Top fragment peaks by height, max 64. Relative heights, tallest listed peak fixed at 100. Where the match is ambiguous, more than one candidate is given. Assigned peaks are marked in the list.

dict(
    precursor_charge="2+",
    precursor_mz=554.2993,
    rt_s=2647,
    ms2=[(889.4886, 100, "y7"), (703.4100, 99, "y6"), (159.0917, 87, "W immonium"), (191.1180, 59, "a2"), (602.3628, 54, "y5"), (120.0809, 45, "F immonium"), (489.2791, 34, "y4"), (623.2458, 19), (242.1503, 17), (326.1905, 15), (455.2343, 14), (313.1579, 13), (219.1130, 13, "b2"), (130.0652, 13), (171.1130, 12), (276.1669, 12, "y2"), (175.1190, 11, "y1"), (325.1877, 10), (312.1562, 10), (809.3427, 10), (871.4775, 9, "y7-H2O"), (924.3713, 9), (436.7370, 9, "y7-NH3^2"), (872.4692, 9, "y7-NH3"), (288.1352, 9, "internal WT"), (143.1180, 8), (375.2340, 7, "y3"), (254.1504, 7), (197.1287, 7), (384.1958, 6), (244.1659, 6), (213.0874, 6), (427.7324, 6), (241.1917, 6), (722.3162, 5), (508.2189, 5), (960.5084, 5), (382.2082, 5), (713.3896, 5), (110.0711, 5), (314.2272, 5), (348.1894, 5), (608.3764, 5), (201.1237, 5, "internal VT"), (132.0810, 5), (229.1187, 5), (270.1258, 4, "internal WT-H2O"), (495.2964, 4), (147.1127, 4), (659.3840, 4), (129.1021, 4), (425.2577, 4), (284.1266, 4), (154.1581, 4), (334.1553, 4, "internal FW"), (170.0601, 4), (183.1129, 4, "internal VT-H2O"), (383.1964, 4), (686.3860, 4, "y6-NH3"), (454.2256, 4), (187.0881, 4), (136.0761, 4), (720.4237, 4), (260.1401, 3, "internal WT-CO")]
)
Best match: AFWTLNVTR (near certain, 99%)
PTMs: none
Chemical formula: C52H78N14O13
Calculated monoisotopic mass: 1106.5873 Da
Error: -2.9 ppm
Share of listed intensity explained: 66%
Order not fixed by the main ion series: A1-F2

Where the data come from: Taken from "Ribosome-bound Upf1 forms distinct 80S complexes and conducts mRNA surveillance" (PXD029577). The sample was sourced from Saccharomyces cerevisiae. The sample: method: Orbitrap Fusion Lumos, C-terminal FLAG tag dataset. Protease: trypsin.